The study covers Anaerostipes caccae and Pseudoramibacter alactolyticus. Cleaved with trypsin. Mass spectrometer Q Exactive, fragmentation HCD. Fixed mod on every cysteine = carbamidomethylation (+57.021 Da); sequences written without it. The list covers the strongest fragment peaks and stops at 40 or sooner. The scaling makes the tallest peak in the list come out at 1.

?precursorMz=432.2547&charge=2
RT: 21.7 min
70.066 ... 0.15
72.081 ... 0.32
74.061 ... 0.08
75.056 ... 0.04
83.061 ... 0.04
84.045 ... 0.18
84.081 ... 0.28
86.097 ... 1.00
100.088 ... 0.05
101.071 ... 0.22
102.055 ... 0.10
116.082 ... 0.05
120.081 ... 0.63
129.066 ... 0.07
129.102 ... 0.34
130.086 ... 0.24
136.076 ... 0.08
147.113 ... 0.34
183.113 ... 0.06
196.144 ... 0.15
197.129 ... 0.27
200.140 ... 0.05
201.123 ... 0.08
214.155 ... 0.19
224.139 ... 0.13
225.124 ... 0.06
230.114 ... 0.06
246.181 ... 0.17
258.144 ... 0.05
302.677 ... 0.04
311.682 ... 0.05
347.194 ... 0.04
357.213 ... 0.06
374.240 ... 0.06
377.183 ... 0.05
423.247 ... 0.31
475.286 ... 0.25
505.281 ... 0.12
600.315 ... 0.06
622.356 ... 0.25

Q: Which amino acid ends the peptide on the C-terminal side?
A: Lysine, i.e. K.

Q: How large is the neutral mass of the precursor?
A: Applying (m/z − 1.00728) × 2 yields 862.495 Da.

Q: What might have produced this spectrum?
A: QLFTQVK
Match probability: 0.99

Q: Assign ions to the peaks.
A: 72.081 [V immonium] | 74.061 [T immonium] | 84.045 [Q-NH3 immonium] | 84.081 [K-NH3 immonium] | 86.097 [L/I immonium] | 101.071 [a1] | 120.081 [F immonium] | 129.102 [y1-H2O] | 130.086 [y1-NH3] | 147.113 [y1] | 214.155 [a2] | 224.139 [b2-H2O] | 225.124 [b2-NH3] | 230.114 [int TQ] | 246.181 [y2] | 302.677 [y5-H2O(2+)] | 311.682 [y5(2+)] | 357.213 [y3-NH3] | 374.240 [y3] | 377.183 [int FTQ] | 423.247 [precursor-H2O(2+)] | 475.286 [y4] | 600.315 [b5-H2O] | 622.356 [y5]